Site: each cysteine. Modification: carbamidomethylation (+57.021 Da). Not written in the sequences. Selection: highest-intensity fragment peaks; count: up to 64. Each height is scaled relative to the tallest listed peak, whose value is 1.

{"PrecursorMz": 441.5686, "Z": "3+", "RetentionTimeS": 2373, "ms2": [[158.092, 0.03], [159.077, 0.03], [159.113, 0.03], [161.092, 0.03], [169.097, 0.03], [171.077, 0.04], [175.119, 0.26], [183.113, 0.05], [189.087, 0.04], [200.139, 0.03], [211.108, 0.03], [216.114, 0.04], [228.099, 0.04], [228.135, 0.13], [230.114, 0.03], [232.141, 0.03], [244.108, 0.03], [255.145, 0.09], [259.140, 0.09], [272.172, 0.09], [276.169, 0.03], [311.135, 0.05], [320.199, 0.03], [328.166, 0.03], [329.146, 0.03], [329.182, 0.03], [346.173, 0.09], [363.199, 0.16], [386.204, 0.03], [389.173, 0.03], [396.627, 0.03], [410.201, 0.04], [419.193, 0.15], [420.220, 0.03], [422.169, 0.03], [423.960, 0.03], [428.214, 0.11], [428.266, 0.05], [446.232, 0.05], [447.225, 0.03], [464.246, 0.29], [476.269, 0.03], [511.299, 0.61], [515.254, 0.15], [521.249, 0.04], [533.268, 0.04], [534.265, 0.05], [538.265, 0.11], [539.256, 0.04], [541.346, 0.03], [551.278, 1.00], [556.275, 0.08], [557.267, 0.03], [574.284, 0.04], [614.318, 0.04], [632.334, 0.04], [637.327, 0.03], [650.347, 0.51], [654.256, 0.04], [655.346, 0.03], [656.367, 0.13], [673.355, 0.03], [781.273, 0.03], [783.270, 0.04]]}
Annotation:
m/z 175.119: y_1 +R
m/z 276.169: y_2 +T
m/z 363.199: y_3 +S
m/z 464.246: y_4 +T
m/z 551.278: y_5 +S
m/z 650.347: y_6 +V
m/z 228.135: b_2 +VQ
m/z 329.182: b_3 +T
m/z 386.204: b_4 +G
m/z 574.284: b_6 +ST
m/z 673.355: b_7 +V
m/z 158.092: y_1-NH3
m/z 259.140: y_2-NH3
m/z 346.173: y_3-NH3
m/z 446.232: y_4-H2O
m/z 447.225: y_4-NH3
m/z 533.268: y_5-H2O
m/z 632.334: y_6-H2O
m/z 211.108: b_2-NH3
m/z 556.275: b_6-H2O
m/z 655.346: b_7-H2O
m/z 200.139: a_2
m/z 159.077: internal TG
m/z 161.092: internal ST-CO
m/z 171.077: internal ST-H2O
m/z 189.087: internal ST
m/z 230.114: internal QT
Shortlist:
  VQTGSTVVSTSTR - 99%
Modifications: none
Formula: C53H95N17O22
Calculated mass: 1321.6838 Da
Precursor mass error: +0.2 ppm
Bond coverage: 10 of 12
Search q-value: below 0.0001
Source protein: Aconitate hydratase B (acnB, Q9I2V5)
Measured neutral mass: 1321.684 Da
Order taken from the database: V1-Q2, S5-T6

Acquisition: Sample: Pseudomonas aeruginosa PAO1. The sample: material: cells; medium: M9 minimal medium; time: 16 h (mid-log phase). The digest was prepared with trypsin. Instrument used: Q Exactive.